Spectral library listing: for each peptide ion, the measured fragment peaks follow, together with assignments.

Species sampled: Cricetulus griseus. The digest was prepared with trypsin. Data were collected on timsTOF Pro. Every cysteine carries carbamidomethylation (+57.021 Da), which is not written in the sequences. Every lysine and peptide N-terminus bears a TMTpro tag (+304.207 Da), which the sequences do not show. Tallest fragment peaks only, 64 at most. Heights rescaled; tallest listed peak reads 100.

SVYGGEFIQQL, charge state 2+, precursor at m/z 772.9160
* 116.070   5%
* 120.082   100% (imm F)
* 136.077   42% (imm Y)
* 141.080   7%
* 146.093   7%
* 157.085   4%
* 159.089   7%
* 167.082   4%
* 170.057   4%
* 173.140   5%
* 186.095   4%
* 187.155   4%
* 197.058   4%
* 197.129   10%
* 203.148   9%
* 218.097   3%
* 237.090   9%
* 242.136   4%
* 253.244   52%
* 255.248   53%
* 257.250   56%
* 259.264   58%
* 263.266   62%
* 265.284   53%
* 277.115   4%
* 303.208   4%
* 373.219   10%
* 404.285   3%
* 451.264   5%
* 460.219   3%
* 473.303   5% (b2-H2O)
* 475.319   3%
* 491.313   11% (b2)
* 500.268   4%
* 530.240   3%
* 539.282   3%
* 562.278   3%
* 644.877   3%
* 654.373   15% (b3)
* 685.905   3%
* 698.408   5%
* 707.367   4%
* 716.425   6%
* 768.413   12% (b5)
* 834.412   4%
* 863.494   7%
* 869.462   4% (a6)
* 874.507   3%
* 897.467   34% (b6)
* 900.474   3%
* 930.594   3%
* 934.534   4%
* 940.432   3%
* 964.579   6%
* 1016.534   4% (a7)
* 1037.580   3%
* 1043.536   6%
* 1044.534   27% (b7)
* 1129.611   7% (a8)
* 1157.611   5% (b8)
* 1158.614   6% (b8 iso1)
* 1254.658   4%
* 1415.743   8%
* 1544.806   9%
P(correct): 0.95

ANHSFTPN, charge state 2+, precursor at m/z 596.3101
* 110.072   100% (imm H)
* 116.053   3%
* 136.072   10%
* 162.076   7%
* 169.089   3%
* 199.094   3%
* 207.105   3%
* 227.104   2%
* 229.157   4%
* 239.152   11%
* 253.242   52%
* 255.250   66%
* 257.257   69%
* 259.263   68%
* 263.275   74%
* 265.284   71%
* 277.156   3%
* 287.158   6%
* 303.161   3%
* 305.220   3%
* 341.213   4%
* 343.700   6%
* 349.190   11% (b4-NH3²⁺)
* 355.204   3%
* 357.190   6%
* 376.249   4% (b1)
* 381.182   3%
* 417.238   2%
* 422.226   3% (b5-H2O²⁺)
* 447.232   3%
* 452.255   4%
* 459.309   4%
* 462.303   8% (a2)
* 490.294   37% (b2)
* 503.273   3%
* 567.277   3%
* 572.298   3%
* 599.356   11% (a3)
* 627.353   18% (b3)
* 654.308   4%
* 663.355   3%
* 673.351   2%
* 686.382   3%
* 691.354   5%
* 696.375   18% (b4-H2O)
* 709.397   4%
* 714.382   16% (b4)
* 746.419   3%
* 755.356   3%
* 776.438   3%
* 789.421   9%
* 806.454   26%
* 814.425   4%
* 815.450   4%
* 833.456   6% (a5)
* 861.460   3% (b5)
* 886.483   7%
* 903.506   14%
* 905.507   3%
* 944.497   7% (b6-H2O)
* 1149.705   2%
* 1297.728   3%
* 1330.626   2%
* 1548.847   4%
P(correct): 0.90

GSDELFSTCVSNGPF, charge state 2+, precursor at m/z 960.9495
* 120.083   66% (imm F)
* 155.083   23%
* 166.086   10% (y1)
* 199.074   7%
* 248.197   8%
* 253.229   100%
* 257.259   53%
* 261.272   35%
* 263.139   15% (y2)
* 263.276   41%
* 265.282   65%
* 285.135   8%
* 297.124   9%
* 409.139   9%
* 434.204   14% (y4)
* 441.177   6%
* 459.199   9%
* 461.151   7%
* 486.326   6%
* 506.221   9%
* 508.231   6%
* 520.277   7%
* 520.760   11%
* 535.295   9%
* 553.777   10%
* 567.268   8%
* 571.291   6%
* 587.777   8%
* 596.798   6%
* 597.798   12%
* 602.284   8% (y6-H2O)
* 632.855   6%
* 633.281   7%
* 660.321   13%
* 678.353   21%
* 693.328   10% (b4)
* 696.377   8%
* 706.276   8%
* 708.336   18%
* 726.843   10%
* 757.431   7%
* 761.070   11%
* 763.299   12% (y7-NH3)
* 768.404   9%
* 806.418   34% (b5)
* 811.358   7%
* 815.799   10%
* 830.391   28%
* 926.513   7%
* 929.441   9%
* 953.483   38% (b6)
* 962.579   10%
* 963.492   9%
* 1041.531   6%
* 1066.243   9%
* 1098.578   6%
* 1107.515   7%
* 1123.566   32% (b8-H2O)
* 1141.584   7% (b8)
* 1224.642   18%
* 1502.635   7%
* 1658.771   21% (b13)
* 1810.878   19%
* 1903.877   17%
P(correct): 0.99

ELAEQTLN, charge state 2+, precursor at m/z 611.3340
* 101.073   4%
* 139.078   4%
* 141.086   4%
* 150.057   8%
* 167.085   12%
* 184.104   5%
* 187.145   18%
* 188.138   2%
* 196.076   2%
* 199.093   2%
* 203.109   9%
* 212.107   3%
* 223.072   2%
* 223.184   3%
* 230.149   3%
* 231.071   3%
* 240.097   1%
* 253.243   56%
* 255.250   79%
* 259.264   54%
* 261.269   83%
* 265.274   88%
* 273.128   3%
* 279.136   9%
* 283.208   5%
* 285.211   5%
* 288.185   2%
* 304.224   2%
* 306.110   2%
* 323.144   3%
* 326.179   1%
* 336.175   2%
* 341.152   4%
* 345.178   5%
* 369.215   9%
* 389.146   6%
* 434.257   22% (b1)
* 449.248   1%
* 467.253   2%
* 470.250   1%
* 488.768   3%
* 519.351   4% (a2)
* 546.341   5%
* 547.339   57% (b2)
* 590.381   7% (a3)
* 600.366   4% (b3-H2O)
* 617.379   5%
* 618.378   94% (b3)
* 620.395   2%
* 676.423   3%
* 689.347   1%
* 719.422   16% (a4)
* 746.418   3%
* 747.419   100% (b4)
* 764.444   8%
* 847.479   5% (a5)
* 875.478   42% (b5)
* 931.496   2%
* 933.481   3%
* 941.496   1%
* 948.530   2% (a6)
* 958.516   23% (b6-H2O)
* 976.522   9% (b6)
* 1043.618   4%
P(correct): 0.95